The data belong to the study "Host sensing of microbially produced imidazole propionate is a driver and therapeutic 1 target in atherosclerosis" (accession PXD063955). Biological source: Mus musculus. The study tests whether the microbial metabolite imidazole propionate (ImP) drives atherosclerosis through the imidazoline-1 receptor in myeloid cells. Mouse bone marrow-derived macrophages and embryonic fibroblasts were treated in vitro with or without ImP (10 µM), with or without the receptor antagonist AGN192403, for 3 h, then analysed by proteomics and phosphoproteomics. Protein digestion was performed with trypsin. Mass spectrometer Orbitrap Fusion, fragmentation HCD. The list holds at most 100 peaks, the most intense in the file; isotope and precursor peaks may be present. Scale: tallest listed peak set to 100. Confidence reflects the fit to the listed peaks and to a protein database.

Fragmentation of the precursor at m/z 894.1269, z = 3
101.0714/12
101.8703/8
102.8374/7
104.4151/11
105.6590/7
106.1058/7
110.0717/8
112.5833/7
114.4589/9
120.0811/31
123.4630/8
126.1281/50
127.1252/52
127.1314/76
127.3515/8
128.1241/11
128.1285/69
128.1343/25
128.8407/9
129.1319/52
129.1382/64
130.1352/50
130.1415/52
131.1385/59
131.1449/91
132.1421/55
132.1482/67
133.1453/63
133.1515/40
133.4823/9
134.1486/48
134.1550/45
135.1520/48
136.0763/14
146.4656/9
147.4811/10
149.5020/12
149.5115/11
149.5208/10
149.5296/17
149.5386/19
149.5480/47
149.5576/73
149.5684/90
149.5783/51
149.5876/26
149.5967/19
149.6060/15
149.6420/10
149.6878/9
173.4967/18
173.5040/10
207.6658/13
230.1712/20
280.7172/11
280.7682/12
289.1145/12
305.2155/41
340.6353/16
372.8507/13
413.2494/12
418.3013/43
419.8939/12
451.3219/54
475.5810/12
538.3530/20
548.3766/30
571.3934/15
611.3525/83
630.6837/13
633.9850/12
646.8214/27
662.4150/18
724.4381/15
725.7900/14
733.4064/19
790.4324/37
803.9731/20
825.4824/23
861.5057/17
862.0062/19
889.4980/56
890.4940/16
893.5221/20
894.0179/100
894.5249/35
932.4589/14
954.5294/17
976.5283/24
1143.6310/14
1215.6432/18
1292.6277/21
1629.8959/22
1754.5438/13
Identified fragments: 451.3219 y1 +K[+304.2071], 611.3525 y2 +C[+57.0215], 724.4381 y3 +L, 825.4824 y4 +T, 413.2494 y4++, 954.5294 y5 +E, 418.3013 b1 +[+304.2071]-L, 733.4064 b4 +EEG, 790.4324 b5 +G, 889.4980 b6 +V, 976.5283 b7 +S, 1292.6277 b10 +SND, 861.5057 a6, 289.1145 internal-SSN, 120.0811 imm F, 305.2155 cleaved tag, 126.1281 reporter, 127.1252 reporter, 127.1314 reporter, 128.1241 reporter, 128.1285 reporter, 128.1343 reporter, 129.1319 reporter, 129.1382 reporter, 130.1352 reporter, 130.1415 reporter, 131.1385 reporter, 131.1449 reporter, 132.1421 reporter, 132.1482 reporter, 133.1453 reporter, 133.1515 reporter, 134.1486 reporter, 134.1550 reporter, 135.1520 reporter, 890.4940 b6 isotope
Assignment: [+304.2071]-LEEGGVSSNDFSSLETLC[+57.0215]K[+304.2071]
ID confidence: 0.99
Mods: a TMTpro tag on the N-terminus, carbamidomethylation on C18 and a TMTpro tag on K19; Formula: C102[13C]14H188N24[15N]4O41S; Calculated mass: 2679.3559 Da; Precursor mass error: +1.1 ppm; Share of listed intensity explained: 58%; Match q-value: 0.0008; Protein: Threonine--tRNA ligase 1, cytoplasmic (Tars1, Q9D0R2); Protein positions: 188-206; Protein's organism: Mus musculus; Observed mass: 2679.359 Da